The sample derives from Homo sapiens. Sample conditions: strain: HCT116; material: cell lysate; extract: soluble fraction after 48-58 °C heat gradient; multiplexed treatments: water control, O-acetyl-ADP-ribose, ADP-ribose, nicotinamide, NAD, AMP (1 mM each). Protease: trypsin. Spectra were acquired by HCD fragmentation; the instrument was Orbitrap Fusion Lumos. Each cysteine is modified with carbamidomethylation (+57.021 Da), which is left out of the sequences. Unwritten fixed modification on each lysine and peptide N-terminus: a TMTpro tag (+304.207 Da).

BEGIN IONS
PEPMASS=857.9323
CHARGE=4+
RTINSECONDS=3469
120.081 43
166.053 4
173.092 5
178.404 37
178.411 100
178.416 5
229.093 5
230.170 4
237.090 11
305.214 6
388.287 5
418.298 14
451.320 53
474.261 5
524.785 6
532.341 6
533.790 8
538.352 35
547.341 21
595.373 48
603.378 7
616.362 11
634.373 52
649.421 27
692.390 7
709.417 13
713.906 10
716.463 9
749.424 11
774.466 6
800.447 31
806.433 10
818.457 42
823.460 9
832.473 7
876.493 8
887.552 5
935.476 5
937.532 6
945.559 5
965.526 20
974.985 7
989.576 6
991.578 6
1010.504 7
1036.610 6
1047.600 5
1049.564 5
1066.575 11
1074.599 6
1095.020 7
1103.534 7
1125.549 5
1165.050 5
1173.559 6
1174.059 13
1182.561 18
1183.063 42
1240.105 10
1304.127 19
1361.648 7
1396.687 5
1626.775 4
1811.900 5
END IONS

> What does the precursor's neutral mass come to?
M = (m/z − 1.00728) × 4 = 3427.700 Da.

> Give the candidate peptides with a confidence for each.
{"LESPSFTGTGDTEIAHATEDLENNGSK": 0.99}

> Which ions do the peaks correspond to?
m/z 120.08: F immonium
m/z 173.09: internal AT
m/z 229.09: internal NN
m/z 305.21: cleaved tag
m/z 418.30: b1+
m/z 451.32: y1+
m/z 524.79: y7-NH3++
m/z 538.35: y2+
m/z 547.34: b2+
m/z 595.37: y3+
m/z 616.36: b3-H2O+
m/z 634.37: b3+
m/z 692.39: y4-NH3+
m/z 709.42: y4+
m/z 800.45: b5-H2O+
m/z 806.43: y5-NH3+
m/z 818.46: b5+
m/z 823.46: y5+
m/z 935.48: y6-NH3+
m/z 937.53: a6+
m/z 965.53: b6+
m/z 1066.58: b7+
m/z 1173.56: b20-H2O++
m/z 1174.06: b20-H2O++ isotope
m/z 1182.56: b20++
m/z 1183.06: b20++ isotope
m/z 1396.69: b11+
m/z 1626.78: b13+

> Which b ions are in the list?
b1, b2, b3, b5, b6, b7, b11, b13 and b20.

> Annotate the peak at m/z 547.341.
The m/z 547.341 peak is b2+, meaning the first 2 residues (LE), charge 1+.

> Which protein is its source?
RNA cytosine C(5)-methyltransferase NSUN2 (NSUN2, Q08J23), residues 471 to 497.